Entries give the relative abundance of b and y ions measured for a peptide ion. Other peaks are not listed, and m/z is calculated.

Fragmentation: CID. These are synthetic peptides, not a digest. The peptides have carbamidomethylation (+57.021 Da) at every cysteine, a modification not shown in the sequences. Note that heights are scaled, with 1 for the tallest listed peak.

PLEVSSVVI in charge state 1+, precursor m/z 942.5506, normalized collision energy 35
[340.187,0.17] "b3"
[439.255,0.35] "b4"
[526.287,0.25] "b5"
[603.371,0.01] "y6"
[613.319,0.13] "b6"
[712.388,0.57] "b7"
[811.456,1.00] "b8"

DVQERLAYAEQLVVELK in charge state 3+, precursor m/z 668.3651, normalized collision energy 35
[215.103,0.02] "b2"
[260.197,0.10] "y2"
[343.161,0.02] "b3"
[350.734,0.01] "y6++"
[371.198,0.20] "b6++"
[389.239,0.35] "y3"
[406.717,0.12] "b7++"
[414.763,0.05] "y7++"
[472.204,0.01] "b4"
[479.284,0.07] "y8++"
[488.308,0.67] "y4"
[514.803,0.10] "y9++"
[523.767,0.29] "b9++"
[587.376,0.66] "y5"
[588.288,0.55] "b10++"
[596.335,0.25] "y10++"
[628.305,0.06] "b5"
[631.853,0.03] "y11++"
[652.318,0.38] "b11++"
[700.460,0.36] "y6"
[708.859,1.00] "b12++"
[741.389,0.08] "b6"
[758.394,0.98] "b13++"
[766.446,0.04] "y13++"
[807.928,0.95] "b14++"
[812.426,0.31] "b7"
[828.519,0.24] "y7"
[830.967,0.10] "y14++"
[872.449,0.57] "b15++"
[894.996,0.23] "y15++"
[928.991,0.83] "b16++"
[957.562,0.19] "y8"
[975.489,0.16] "b8"
[1028.599,0.10] "y9"
[1046.526,0.09] "b9"
[1175.569,0.05] "b10"
[1191.662,0.06] "y10"
[1303.628,0.01] "b11"

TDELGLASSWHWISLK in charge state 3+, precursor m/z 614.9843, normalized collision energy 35
[217.082,0.10] "b2"
[346.124,0.10] "b3"
[347.229,0.02] "y3"
[459.209,0.10] "b4"
[460.313,0.02] "y4"
[485.269,0.02] "y7++"
[516.230,0.02] "b5"
[528.785,0.05] "y8++"
[572.301,0.10] "y9++"
[599.280,0.04] "b11++"
[607.819,0.12] "y10++"
[629.314,0.03] "b6"
[646.392,0.01] "y5"
[664.362,0.12] "y11++"
[692.872,1.00] "y12++"
[700.351,0.02] "b7"
[749.414,0.45] "y13++"
[783.451,0.02] "y6"
[787.383,0.02] "b8"
[813.936,0.97] "y14++"
[871.449,0.11] "y15++"

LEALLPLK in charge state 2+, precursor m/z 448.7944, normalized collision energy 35
[147.113,0.01] "y1"
[243.134,0.46] "b2"
[314.171,0.10] "b3"
[357.250,0.13] "y3"
[392.252,0.01] "y7++"
[427.255,0.07] "b4"
[470.334,0.12] "y4"
[540.339,0.05] "b5"
[583.418,0.13] "y5"
[654.455,1.00] "y6"
[750.476,0.02] "b7"
[783.497,0.07] "y7"

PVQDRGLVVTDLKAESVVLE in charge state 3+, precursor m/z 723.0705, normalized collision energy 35
[261.145,0.05] "y2"
[360.213,0.02] "y3"
[546.313,0.02] "y5"
[590.820,0.02] "b11++"
[647.362,0.03] "b12++"
[675.356,0.12] "y6"
[711.409,0.02] "b13++"
[746.393,0.01] "y7"
[811.449,0.14] "b15++"
[854.965,0.05] "b16++"
[865.489,0.01] "b8"
[904.499,0.34] "b17++"
[954.033,1.00] "b18++"
[964.557,0.01] "b9"
[1010.576,0.31] "b19++"

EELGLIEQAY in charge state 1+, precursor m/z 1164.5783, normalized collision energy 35
[372.177,0.02] "b3"
[429.198,0.02] "b4"
[510.219,0.04] "y4"
[542.282,0.09] "b5"
[623.304,0.06] "y5"
[655.366,0.22] "b6"
[736.388,0.02] "y6"
[784.409,0.18] "b7"
[793.409,0.06] "y7"
[906.493,0.16] "y8"
[912.467,0.30] "b8"
[983.504,1.00] "b9"

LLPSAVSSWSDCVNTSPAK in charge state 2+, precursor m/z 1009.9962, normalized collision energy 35
[315.203,0.03] "y3"
[402.235,0.03] "y4"
[482.297,0.01] "b5"
[503.282,0.01] "y5"
[581.366,0.07] "b6"
[617.325,0.06] "y6"
[668.398,0.03] "b7"
[676.301,0.02] "y12++"
[716.394,0.01] "y7"
[755.430,0.02] "b8"
[876.424,0.05] "y8"
[896.912,1.00] "y17++"
[941.509,0.06] "b9"
[953.454,0.01] "y18++"
[991.451,0.12] "y9"
[1078.483,0.20] "y10"
[1143.568,0.02] "b11"
[1264.563,0.11] "y11"
[1351.595,0.10] "y12"
[1402.667,0.06] "b13"
[1438.627,0.23] "y13"
[1516.710,0.02] "b14"
[1537.695,0.06] "y14"
[1608.732,0.01] "y15"
[1617.758,0.04] "b15"
[1704.790,0.05] "b16"

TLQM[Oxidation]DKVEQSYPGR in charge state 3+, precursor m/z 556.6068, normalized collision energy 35
[215.139,0.12] "b2"
[232.140,0.01] "y2"
[329.193,0.32] "y3"
[343.198,0.02] "b3"
[354.177,0.03] "y6++"
[416.715,0.02] "b7++"
[418.698,0.03] "y7++"
[468.233,0.03] "y8++"
[481.237,0.17] "b8++"
[490.233,0.06] "b4"
[492.257,0.16] "y4"
[532.280,0.04] "y9++"
[545.266,0.21] "b9++"
[579.289,0.29] "y5"
[588.782,0.11] "b10++"
[589.794,0.07] "y10++"
[605.260,0.01] "b5"
[663.311,0.33] "y11++"
[670.314,0.07] "b11++"
[707.347,0.12] "y6"
[718.840,0.41] "b12++"
[727.341,1.00] "y12++"
[733.355,0.04] "b6"
[747.351,0.02] "b13++"
[783.883,0.02] "y13++"
[832.423,0.07] "b7"
[836.390,0.03] "y7"
[961.466,0.03] "b8"

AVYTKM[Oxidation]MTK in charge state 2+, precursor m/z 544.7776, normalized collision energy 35
[171.113,0.03] "b2"
[248.160,0.02] "y2"
[327.669,0.02] "y5++"
[334.176,0.04] "b3"
[378.193,0.02] "y6++"
[379.201,0.02] "y3"
[435.224,0.06] "b4"
[459.725,1.00] "y7++"
[471.725,0.02] "b8++"
[509.259,0.09] "y8++"
[526.236,0.29] "y4"
[563.319,0.02] "b5"
[654.331,0.13] "y5"
[755.379,0.22] "y6"
[841.395,0.02] "b7"
[918.442,0.24] "y7"
[942.442,0.03] "b8"

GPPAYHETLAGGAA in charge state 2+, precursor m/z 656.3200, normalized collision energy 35
[218.114,0.01] "y3"
[275.135,0.05] "y4"
[323.171,0.01] "b4"
[346.172,0.07] "y5"
[459.256,0.03] "y6"
[486.235,0.04] "b5"
[519.256,0.02] "b10++"
[547.767,0.06] "b11++"
[560.304,0.04] "y7"
[576.278,0.16] "b12++"
[579.283,0.03] "y12++"
[611.796,1.00] "b13++"
[623.294,0.08] "b6"
[627.809,0.06] "y13++"
[689.346,0.02] "y8"
[752.336,0.03] "b7"
[826.405,0.04] "y9"
[853.384,0.07] "b8"
[966.468,0.19] "b9"
[989.469,0.04] "y10"
[1037.505,0.28] "b10"
[1060.506,0.01] "y11"
[1094.526,0.06] "b11"
[1151.548,0.04] "b12"
[1157.559,0.07] "y12"

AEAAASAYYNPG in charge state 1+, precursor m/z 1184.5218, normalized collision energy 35
[572.267,0.04] "b7"
[613.262,0.02] "y5"
[684.299,0.02] "y6"
[735.331,0.20] "b8"
[771.331,0.02] "y7"
[842.368,0.02] "y8"
[898.394,0.36] "b9"
[913.405,0.02] "y9"
[984.442,0.06] "y10"
[1012.437,1.00] "b10"
[1109.490,0.07] "b11"
[1113.485,0.01] "y11"

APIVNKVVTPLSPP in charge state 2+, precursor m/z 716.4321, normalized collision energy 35
[213.123,0.20] "y2"
[282.181,0.02] "b3"
[300.155,0.08] "y3"
[381.250,0.04] "b4"
[495.293,0.02] "b5"
[510.292,0.45] "y5"
[526.311,0.04] "y10++"
[566.858,0.02] "b11++"
[575.845,0.03] "y11++"
[610.374,0.06] "b12++"
[611.340,0.44] "y6"
[623.388,0.15] "b6"
[632.387,0.03] "y12++"
[658.900,0.50] "b13++"
[680.914,0.04] "y13++"
[722.456,0.01] "b7"
[809.477,0.04] "y8"
[821.524,0.45] "b8"
[922.572,0.52] "b9"
[937.572,0.02] "y9"
[1019.625,0.01] "b10"
[1051.615,0.05] "y10"
[1132.709,0.15] "b11"
[1150.683,0.03] "y11"
[1219.741,1.00] "b12"
[1316.794,0.02] "b13"

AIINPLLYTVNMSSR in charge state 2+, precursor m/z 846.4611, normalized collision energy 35
[262.151,0.03] "y2"
[298.213,0.03] "b3"
[349.183,0.06] "y3"
[412.255,0.10] "b4"
[480.223,0.06] "y4"
[509.308,0.03] "b5"
[594.266,0.27] "y5"
[622.392,0.17] "b6"
[640.837,0.13] "y11++"
[693.335,0.16] "y6"
[697.858,0.11] "y12++"
[735.476,0.33] "b7"
[754.401,0.14] "y13++"
[794.383,0.45] "y7"
[898.540,0.16] "b8"
[957.446,1.00] "y8"
[999.587,0.07] "b9"
[1070.530,0.20] "y9"
[1098.656,0.06] "b10"
[1183.614,0.06] "y10"
[1212.699,0.04] "b11"
[1280.667,0.57] "y11"
[1343.739,0.06] "b12"
[1394.710,0.18] "y12"
[1430.771,0.05] "b13"
[1507.794,0.05] "y13"
[1517.803,0.02] "b14"

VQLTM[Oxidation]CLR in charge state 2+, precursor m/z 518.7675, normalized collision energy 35
[175.119,0.03] "y1"
[228.134,0.34] "b2"
[341.218,0.12] "b3"
[405.204,0.05] "y6++"
[442.266,0.03] "b4"
[448.234,0.05] "y3"
[469.233,0.12] "y7++"
[589.301,0.02] "b5"
[595.269,0.08] "y4"
[696.317,0.36] "y5"
[809.401,1.00] "y6"
[862.416,0.05] "b7"